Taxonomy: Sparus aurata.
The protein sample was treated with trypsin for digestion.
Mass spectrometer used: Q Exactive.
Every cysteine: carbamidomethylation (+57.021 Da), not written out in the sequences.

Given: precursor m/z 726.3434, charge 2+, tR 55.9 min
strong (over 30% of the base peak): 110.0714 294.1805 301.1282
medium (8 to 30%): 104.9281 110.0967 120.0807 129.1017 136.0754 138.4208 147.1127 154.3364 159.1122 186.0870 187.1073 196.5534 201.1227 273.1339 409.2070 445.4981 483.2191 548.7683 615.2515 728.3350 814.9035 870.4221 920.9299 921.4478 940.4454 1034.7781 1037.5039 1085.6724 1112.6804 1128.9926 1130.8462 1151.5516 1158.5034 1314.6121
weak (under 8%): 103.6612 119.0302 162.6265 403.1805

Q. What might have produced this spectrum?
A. HYNAELESVDFK
How sure: high, 99%
Also possible: none found

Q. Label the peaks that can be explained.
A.
- 110.07: imm. H
- 120.08: imm. F
- 129.10: y1-18
- 136.08: imm. Y
- 147.11: y1
- 159.11: int(SV-28)
- 186.09: int(NA)
- 187.11: int(SV)
- 273.13: a2
- 294.18: y2
- 301.13: b2
- 409.21: y3
- 615.25: b5
- 728.34: b6
- 1037.50: y9
- 1151.55: y10
- 1158.50: b10
- 1314.61: y11